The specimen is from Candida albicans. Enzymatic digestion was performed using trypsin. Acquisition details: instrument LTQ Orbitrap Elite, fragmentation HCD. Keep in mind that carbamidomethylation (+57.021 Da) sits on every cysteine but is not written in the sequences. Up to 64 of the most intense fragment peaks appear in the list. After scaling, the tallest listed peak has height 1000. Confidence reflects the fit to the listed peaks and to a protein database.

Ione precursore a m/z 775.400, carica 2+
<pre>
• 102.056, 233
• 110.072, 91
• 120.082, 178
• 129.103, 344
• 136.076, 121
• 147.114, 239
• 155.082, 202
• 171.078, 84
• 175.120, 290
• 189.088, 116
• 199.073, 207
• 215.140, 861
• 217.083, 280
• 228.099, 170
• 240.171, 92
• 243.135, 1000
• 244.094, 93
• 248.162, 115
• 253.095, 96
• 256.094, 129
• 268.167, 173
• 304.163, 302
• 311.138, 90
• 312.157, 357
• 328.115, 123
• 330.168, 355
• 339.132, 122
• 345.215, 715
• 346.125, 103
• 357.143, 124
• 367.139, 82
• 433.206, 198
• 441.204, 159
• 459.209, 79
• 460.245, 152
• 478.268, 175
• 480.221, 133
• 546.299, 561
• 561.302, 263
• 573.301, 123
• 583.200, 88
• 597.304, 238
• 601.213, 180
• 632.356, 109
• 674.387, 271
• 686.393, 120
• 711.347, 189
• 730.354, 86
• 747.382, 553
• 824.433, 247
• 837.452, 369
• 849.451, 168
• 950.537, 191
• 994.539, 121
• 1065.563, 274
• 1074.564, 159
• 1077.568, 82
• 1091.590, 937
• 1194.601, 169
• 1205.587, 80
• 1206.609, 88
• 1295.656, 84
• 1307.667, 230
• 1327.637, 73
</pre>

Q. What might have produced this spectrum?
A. LESEPGILNHDPTK, 99%

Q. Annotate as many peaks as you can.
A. 102.056: Imm-E, 110.072: Imm-H, 129.103: y_1-H2O+, 147.114: y_1+, 155.082: PG internal, 189.088: ES-CO internal, 199.073: ES-H2O internal, 215.140: a_2+, 217.083: ES internal, 243.135: b_2+, 248.162: y_2+, 253.095: HD internal, 268.167: PGI internal, 312.157: b_3-H2O+, 328.115: ESE-H2O internal, 330.168: b_3+, 345.215: y_3+, 346.125: ESE internal, 367.139: NHD internal, 441.204: b_4-H2O+, 459.209: b_4+, 460.245: y_4+, 480.221: LNHD internal, 546.299: y_10++, 597.304: y_5+, 632.356: PGILNH internal, 711.347: y_6+, 824.433: y_7+, 994.539: y_9+, 1074.564: y_10-NH3+, 1091.590: y_10+, 1205.587: b_11+, 1307.667: y_12+

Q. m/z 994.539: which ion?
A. Assignment for m/z 994.539: y_9+, i.e. the last 9 residues (GILNHDPTK), charge 1+.

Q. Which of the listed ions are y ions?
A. y1, y2, y3, y4, y5, y6, y7, y9, y10 and y12.

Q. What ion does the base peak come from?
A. The signal at m/z 243.135 corresponds to b_2+, namely the first 2 residues (LE), charge 1+.

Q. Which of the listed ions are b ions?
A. b2, b3, b4 and b11.